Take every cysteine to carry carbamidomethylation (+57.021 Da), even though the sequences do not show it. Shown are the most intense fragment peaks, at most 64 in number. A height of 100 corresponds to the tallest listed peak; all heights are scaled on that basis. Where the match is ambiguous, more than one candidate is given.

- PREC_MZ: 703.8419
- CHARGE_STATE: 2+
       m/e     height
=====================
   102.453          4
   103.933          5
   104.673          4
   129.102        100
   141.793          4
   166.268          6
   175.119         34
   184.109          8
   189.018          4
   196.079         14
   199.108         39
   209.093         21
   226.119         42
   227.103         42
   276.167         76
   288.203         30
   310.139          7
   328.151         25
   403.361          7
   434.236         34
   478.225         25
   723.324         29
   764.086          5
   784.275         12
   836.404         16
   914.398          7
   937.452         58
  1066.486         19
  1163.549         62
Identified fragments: y1 (175.119), b2-H2O (226.119), b2-NH3 (227.103), y2 (276.167), y6-NH3(2+) (310.139), int. PET (328.151), y4 (434.236), b9-H2O(2+) (478.225), y7 (723.324), y8 (836.404), y9 (937.452), y10 (1066.486), y11 (1163.549)
Hits:
#1 DKPETLSSDASTR | secure
Modifications: none | Chemical formula: C56H95N17O25 | Error: +0.5 ppm | Bond coverage: 8 of 12 | Species: Mus musculus | Measured neutral mass: 1405.669 Da | Peptide ends: one end was not made by the enzyme | Residues the ladder does not order: D1-K2, S7-D9, A10-S11

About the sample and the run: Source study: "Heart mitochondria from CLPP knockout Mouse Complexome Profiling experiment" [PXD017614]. The sample material stems from Mus musculus. Recorded for this sample: material: heart mitochondria; extract: digitonin, BN-PAGE gel slices. Protease used: trypsin. For these measurements the instrument was Q Exactive. Charge deconvolution was applied to those fragments whose charge was readable.